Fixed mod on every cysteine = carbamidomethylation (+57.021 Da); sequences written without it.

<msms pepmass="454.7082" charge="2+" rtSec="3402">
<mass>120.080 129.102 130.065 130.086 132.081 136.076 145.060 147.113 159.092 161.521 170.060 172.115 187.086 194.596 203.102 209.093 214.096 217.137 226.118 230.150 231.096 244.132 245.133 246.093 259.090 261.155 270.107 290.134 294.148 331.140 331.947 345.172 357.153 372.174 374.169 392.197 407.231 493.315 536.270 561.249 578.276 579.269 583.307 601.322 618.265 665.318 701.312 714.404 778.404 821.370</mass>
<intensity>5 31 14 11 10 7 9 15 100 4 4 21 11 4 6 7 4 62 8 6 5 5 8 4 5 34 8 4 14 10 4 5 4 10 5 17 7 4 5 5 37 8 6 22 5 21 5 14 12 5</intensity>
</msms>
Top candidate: SGWWMNK
Confidence: firm
Modifications: none; Explained intensity: 45%; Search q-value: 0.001; Protein match: Fibrinogen gamma chain (FGG, P02679); Protein positions: 358-364; Species: Homo sapiens; Peptide ends: one end was not made by the enzyme; Order taken from the database: none
Peak assignments:
ion	m/z
y1-H2O+	129.102
y1-NH3+	130.086
b2+	145.060
y1+	147.113
imm. W	159.092
y2-NH3+	244.132
y2+	261.155
b3+	331.140
y5-NH3++	374.169
y3+	392.197
y4-NH3+	561.249
y4+	578.276
y6+	821.370

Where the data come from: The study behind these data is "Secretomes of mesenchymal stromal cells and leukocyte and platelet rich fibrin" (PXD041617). The specimen is from Homo sapiens. Conditions of this sample: material: L-PRF conditioned medium; extract: conditioned medium, 3 kDa ultrafiltration. Digest: trypsin. For these measurements the instrument was LTQ Orbitrap Elite and fragmentation was done by HCD.